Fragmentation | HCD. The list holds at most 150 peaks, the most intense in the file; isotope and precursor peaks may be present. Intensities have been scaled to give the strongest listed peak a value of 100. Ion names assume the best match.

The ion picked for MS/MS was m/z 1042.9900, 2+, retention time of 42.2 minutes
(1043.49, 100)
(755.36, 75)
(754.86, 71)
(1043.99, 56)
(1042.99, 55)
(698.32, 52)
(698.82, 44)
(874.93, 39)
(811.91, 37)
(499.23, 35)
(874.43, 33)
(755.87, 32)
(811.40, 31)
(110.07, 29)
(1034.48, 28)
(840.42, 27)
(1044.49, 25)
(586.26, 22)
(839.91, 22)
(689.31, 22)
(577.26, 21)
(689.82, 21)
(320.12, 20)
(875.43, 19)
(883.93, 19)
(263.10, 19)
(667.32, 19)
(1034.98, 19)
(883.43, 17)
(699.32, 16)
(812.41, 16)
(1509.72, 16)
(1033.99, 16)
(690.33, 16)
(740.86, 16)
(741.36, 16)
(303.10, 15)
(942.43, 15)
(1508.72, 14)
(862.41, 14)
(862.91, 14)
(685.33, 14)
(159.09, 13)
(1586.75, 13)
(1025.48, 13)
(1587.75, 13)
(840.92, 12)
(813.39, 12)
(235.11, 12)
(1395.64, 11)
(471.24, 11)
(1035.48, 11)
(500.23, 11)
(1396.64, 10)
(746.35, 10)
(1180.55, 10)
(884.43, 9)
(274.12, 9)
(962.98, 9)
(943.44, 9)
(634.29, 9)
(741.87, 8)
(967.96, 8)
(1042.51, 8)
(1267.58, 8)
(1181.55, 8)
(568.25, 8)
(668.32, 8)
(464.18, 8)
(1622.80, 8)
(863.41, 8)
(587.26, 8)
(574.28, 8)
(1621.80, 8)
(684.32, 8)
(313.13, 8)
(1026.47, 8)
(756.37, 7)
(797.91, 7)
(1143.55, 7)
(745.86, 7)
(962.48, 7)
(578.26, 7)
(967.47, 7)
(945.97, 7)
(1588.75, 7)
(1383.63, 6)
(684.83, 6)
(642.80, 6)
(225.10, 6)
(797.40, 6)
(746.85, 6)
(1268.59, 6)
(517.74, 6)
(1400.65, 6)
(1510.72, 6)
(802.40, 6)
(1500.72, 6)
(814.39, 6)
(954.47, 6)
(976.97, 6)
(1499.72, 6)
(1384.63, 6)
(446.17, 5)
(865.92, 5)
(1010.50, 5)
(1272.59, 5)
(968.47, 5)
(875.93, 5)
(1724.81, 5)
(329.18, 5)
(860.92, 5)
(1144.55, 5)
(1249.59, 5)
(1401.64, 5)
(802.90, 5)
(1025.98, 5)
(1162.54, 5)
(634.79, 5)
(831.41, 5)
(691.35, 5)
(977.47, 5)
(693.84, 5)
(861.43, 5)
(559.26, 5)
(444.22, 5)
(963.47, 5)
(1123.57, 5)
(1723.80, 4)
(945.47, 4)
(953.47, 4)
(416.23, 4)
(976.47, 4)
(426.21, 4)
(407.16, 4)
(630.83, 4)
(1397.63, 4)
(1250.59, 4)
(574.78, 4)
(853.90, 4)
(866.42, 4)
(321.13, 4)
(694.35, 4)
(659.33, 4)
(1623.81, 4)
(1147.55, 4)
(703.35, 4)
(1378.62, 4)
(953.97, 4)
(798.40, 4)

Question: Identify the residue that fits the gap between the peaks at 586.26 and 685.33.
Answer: The difference is 99.07, which corresponds to valine (V), residue mass 99.07.

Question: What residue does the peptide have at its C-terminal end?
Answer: D (aspartate).

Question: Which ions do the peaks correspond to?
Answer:
320.12 → y2
407.16 → y3
464.18 → y4
577.26 → y5
1143.55 → y10
1272.59 → y11
1400.65 → y12
1499.72 → y13
1586.75 → y14
1723.80 → y15
862.41 → y15^2+
263.10 → b2
499.23 → b4
586.26 → b5
685.33 → b6
813.39 → b7
942.43 → b8
1180.55 → b10
1267.58 → b11
634.29 → b11^2+
1395.64 → b12
698.32 → b12^2+
1508.72 → b13
754.86 → b13^2+
1621.80 → b14
811.40 → b14^2+
839.91 → b15^2+
883.43 → b16^2+
976.47 → b17^2+
446.17 → y4-18
559.26 → y5-18
1383.63 → y12-17
568.25 → b5-18
667.32 → b6-18
1025.48 → b9-18
1162.54 → b10-18
689.31 → b12-18^2+
745.86 → b13-18^2+
746.35 → b13-17^2+
802.40 → b14-18^2+
874.43 → b16-18^2+
967.47 → b17-18^2+
235.11 → a2
471.24 → a4
1033.99 → prec-18^2+
1034.48 → prec-17^2+
1042.99 → prec^2+
225.10 → internal HS
274.12 → internal SW
329.18 → internal SQL
444.22 → internal LGSW
110.07 → Imm-H
159.09 → Imm-W
321.13 → y2 13C
500.23 → b4 13C
578.26 → y5 13C
587.26 → b5 13C
634.79 → b11^2+ 13C
668.32 → b6-18 13C
689.82 → b12-18^2+ 13C
698.82 → b12^2+ 13C
699.32 → b12^2+ 13C2
746.85 → b13-17^2+ 13C
755.36 → b13^2+ 13C
755.87 → b13^2+ 13C2
756.37 → b13^2+ 13C3
802.90 → b14-18^2+ 13C
811.91 → b14^2+ 13C
812.41 → b14^2+ 13C2
814.39 → b7 13C
840.42 → b15^2+ 13C
840.92 → b15^2+ 13C2
862.91 → y15^2+ 13C
863.41 → y15^2+ 13C2
874.93 → b16-18^2+ 13C
875.43 → b16-18^2+ 13C2
875.93 → b16-18^2+ 13C3
883.93 → b16^2+ 13C
884.43 → b16^2+ 13C2
943.44 → b8 13C
967.96 → b17-18^2+ 13C
968.47 → b17-18^2+ 13C2
976.97 → b17^2+ 13C
977.47 → b17^2+ 13C2
1026.47 → b9-18 13C
1034.98 → prec-17^2+ 13C
1035.48 → prec-17^2+ 13C2
1043.49 → prec^2+ 13C
1043.99 → prec^2+ 13C2
1044.49 → prec^2+ 13C3
1144.55 → y10 13C
1181.55 → b10 13C
1268.59 → b11 13C
1384.63 → y12-17 13C
1396.64 → b12 13C
1397.63 → b12 13C2
1500.72 → y13 13C
1509.72 → b13 13C
1510.72 → b13 13C2
1587.75 → y14 13C
1588.75 → y14 13C2
1622.80 → b14 13C
1623.81 → b14 13C2
1724.81 → y15 13C

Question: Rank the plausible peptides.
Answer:
1) DFVHSVQETHSQLLGSWD [99%]